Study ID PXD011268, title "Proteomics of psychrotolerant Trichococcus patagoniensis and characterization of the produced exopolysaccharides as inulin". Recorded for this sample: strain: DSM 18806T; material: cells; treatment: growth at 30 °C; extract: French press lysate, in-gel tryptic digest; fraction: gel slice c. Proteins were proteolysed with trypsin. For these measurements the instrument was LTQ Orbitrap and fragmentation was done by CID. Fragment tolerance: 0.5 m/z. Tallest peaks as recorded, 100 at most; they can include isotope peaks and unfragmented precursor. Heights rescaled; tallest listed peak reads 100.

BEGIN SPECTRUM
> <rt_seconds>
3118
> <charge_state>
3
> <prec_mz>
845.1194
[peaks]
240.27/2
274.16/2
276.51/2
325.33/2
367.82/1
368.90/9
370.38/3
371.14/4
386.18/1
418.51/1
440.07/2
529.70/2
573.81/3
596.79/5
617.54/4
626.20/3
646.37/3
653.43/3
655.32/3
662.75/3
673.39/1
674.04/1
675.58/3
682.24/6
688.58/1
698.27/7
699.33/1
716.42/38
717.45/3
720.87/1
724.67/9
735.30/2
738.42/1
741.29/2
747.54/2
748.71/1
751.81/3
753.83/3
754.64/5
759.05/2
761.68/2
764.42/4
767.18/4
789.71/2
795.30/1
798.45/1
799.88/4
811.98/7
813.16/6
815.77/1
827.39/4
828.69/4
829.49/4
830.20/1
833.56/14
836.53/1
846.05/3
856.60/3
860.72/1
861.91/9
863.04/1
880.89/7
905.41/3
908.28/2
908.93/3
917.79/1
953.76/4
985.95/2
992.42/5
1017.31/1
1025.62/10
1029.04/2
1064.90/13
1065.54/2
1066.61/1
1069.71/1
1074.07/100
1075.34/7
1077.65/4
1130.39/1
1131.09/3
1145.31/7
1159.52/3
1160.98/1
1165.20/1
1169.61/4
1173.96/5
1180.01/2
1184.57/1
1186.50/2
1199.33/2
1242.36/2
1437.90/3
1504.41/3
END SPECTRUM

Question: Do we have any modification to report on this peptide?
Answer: No modifications to list.

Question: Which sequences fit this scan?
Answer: WSIPTNINDEGTHIVPDIIASIK (confidence 98%)

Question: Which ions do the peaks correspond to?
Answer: 856.60 -> y8 | 861.91 -> y16++ | 1025.62 -> y19++ | 1074.07 -> y20++ | 716.42 -> y20+++ | 274.16 -> b2 | 1064.90 -> y20-H2O++ | 724.67 -> b13-H2O++